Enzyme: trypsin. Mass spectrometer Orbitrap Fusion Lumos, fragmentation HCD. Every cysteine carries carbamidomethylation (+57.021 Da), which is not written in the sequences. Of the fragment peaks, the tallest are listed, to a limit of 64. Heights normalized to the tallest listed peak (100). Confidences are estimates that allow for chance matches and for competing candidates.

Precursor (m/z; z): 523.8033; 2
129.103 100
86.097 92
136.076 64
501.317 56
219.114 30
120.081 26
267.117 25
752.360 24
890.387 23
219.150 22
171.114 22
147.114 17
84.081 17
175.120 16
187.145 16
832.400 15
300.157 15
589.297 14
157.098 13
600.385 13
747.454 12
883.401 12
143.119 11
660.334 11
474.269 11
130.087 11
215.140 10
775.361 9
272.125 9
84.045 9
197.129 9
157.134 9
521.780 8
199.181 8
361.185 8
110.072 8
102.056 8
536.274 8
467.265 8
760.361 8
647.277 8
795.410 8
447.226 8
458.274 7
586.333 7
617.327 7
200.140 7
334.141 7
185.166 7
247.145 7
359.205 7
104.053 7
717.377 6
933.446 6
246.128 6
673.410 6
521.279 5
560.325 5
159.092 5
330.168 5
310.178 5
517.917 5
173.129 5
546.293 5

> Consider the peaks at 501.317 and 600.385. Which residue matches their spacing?
gap=99.068; residue=valine (V); residue mass=99.068

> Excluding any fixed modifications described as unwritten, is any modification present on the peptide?
No, none.

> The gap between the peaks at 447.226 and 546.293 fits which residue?
Gap 99.067: valine (V), residue mass 99.068.

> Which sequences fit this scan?
LGEFVPTRK, 0.99

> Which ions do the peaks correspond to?
147.114: y(1)+, 501.317: y(4)+, 600.385: y(5)+, 747.454: y(6)+, 467.265: y(8)++, 171.114: b(2)+, 300.157: b(3)+, 447.226: b(4)+, 546.293: b(5)+, 129.103: y(1)-H2O+, 130.087: y(1)-NH3+, 143.119: a(2)+, 334.141: int GEF, 84.045: imm E-H2O, 84.081: imm K-NH3, 86.097: imm L/I, 102.056: imm E, 120.081: imm F

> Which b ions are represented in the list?
b2, b3, b4 and b5.